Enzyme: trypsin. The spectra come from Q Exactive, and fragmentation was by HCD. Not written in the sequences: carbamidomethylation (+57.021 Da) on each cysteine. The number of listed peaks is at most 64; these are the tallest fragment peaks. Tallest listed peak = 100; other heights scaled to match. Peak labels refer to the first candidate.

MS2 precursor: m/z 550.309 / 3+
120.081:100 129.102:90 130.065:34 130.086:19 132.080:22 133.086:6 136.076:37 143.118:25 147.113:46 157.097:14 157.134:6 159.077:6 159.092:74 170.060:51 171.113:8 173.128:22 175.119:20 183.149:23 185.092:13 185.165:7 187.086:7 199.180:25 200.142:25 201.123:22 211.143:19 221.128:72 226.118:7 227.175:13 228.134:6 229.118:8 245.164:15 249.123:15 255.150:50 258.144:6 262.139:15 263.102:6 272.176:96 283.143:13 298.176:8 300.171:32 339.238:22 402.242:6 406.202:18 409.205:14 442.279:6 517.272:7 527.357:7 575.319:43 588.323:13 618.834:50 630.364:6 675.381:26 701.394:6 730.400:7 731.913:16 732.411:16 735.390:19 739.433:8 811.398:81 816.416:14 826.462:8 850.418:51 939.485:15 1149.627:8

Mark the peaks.
y1 +K 147.113
y2 +D 262.139
y3 +F 409.205
y7 811.398
y7++ 406.202
y8 +K 939.485
y10 +PL 1149.627
y10++ 575.319
y11++ +S 618.834
y12++ +I 675.381
y13++ +L 731.913
b2 +WL 300.171
y1-H2O 129.102
y1-NH3 130.086
a2 272.176
internal SP-CO 157.097
internal SA 159.077
internal IS-CO 173.128
internal PL-CO 183.149
internal SP 185.092
internal LI-CO 199.180
internal IS 201.123
internal PL 211.143
internal LI 227.175
internal FD 263.102
internal ISP 298.176
internal PLK 339.238
Imm-F 120.081
Imm-W 159.092
y13++ isotope 732.411

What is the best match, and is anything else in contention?
WLISPLKPSAFFDK
Chance of being right: 0.99

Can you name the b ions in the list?
b2.